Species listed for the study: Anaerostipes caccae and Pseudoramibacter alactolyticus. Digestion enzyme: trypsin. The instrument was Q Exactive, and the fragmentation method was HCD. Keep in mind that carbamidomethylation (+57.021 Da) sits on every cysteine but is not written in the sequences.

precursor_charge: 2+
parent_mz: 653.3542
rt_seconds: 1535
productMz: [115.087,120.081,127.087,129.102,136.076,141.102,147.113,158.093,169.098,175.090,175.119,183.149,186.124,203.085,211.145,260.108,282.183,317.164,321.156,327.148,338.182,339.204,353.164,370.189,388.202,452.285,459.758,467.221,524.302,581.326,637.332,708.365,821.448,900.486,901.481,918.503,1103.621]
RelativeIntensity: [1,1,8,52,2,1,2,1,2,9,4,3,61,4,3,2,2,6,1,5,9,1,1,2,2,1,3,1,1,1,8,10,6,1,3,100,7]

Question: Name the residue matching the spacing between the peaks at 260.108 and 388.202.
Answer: The gap comes to 128.094. The residue that fits is lysine (K), residue mass 128.095.

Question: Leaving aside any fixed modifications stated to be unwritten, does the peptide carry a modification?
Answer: No, none.

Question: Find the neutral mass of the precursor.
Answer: First m/z − 1.00728, then × 2: 1304.694 Da.

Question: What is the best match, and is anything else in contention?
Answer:
- AMGKPLAGLEYR - firm, 99%

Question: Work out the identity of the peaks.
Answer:
175.12: y1+ +R
338.18: y2+ +Y
467.22: y3+ +E
637.33: y5+ +GL
708.37: y6+ +A
821.45: y7+ +L
918.50: y8+ +P
459.76: y8++
1103.62: y10+ +GK
203.09: b2+ +AM
260.11: b3+ +G
388.20: b4+ +K
158.09: y1-NH3+
321.16: y2-NH3+
900.49: y8-H2O+
901.48: y8-NH3+
370.19: b4-H2O+
175.09: a2+
183.15: int PL-CO
186.12: int GK
211.15: int PL
282.18: int PLA
317.16: int MGK
339.20: int PLAG
452.29: int PLAGL
581.33: int PLAGLE
136.08: Imm-Y

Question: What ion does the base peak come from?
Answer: m/z 918.503 is y8+: the last 8 residues (PLAGLEYR), charge 1+.

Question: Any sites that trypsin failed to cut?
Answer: None present.

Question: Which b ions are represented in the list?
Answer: b2, b3 and b4.